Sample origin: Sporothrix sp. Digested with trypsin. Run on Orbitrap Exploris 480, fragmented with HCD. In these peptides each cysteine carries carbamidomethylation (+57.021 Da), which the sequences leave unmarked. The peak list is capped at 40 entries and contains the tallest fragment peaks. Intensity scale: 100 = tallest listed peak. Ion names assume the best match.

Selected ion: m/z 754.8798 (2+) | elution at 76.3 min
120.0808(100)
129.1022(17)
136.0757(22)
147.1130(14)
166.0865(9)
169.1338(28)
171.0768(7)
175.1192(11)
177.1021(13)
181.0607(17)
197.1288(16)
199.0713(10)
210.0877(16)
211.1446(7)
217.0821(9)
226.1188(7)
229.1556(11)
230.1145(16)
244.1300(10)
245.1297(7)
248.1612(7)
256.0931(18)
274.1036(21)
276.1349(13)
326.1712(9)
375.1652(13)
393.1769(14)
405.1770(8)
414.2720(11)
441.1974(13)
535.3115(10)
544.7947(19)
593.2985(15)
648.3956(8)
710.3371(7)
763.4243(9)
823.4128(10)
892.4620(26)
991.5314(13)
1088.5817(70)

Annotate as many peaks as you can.
147.1130 (y1 +K), 248.1612 (y2 +T), 535.3115 (y5 +SSI), 648.3956 (y6 +I), 763.4243 (y7 +D), 892.4620 (y8 +E), 991.5314 (y9 +V), 1088.5817 (y10 +P), 544.7947 (y10 2+), 217.0821 (b2 +ES), 274.1036 (b3 +G), 129.1022 (y1-H2O), 199.0713 (b2-H2O), 256.0931 (b3-H2O), 169.1338 (PV-CO internal), 197.1288 (PV internal), 245.1297 (FP internal), 326.1712 (PVE internal), 441.1974 (PVED internal), 120.0808 (immonium F)

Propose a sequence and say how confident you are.
ESGFPVEDISSITK - 99%

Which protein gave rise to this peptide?
Bifunctional phosphoribosylaminoimidazolecarboxamide formyltransferase/IMP cyclohydrolase (ADE17, A0ABP0DVG1, Sporothrix epigloea), residues 44 to 57.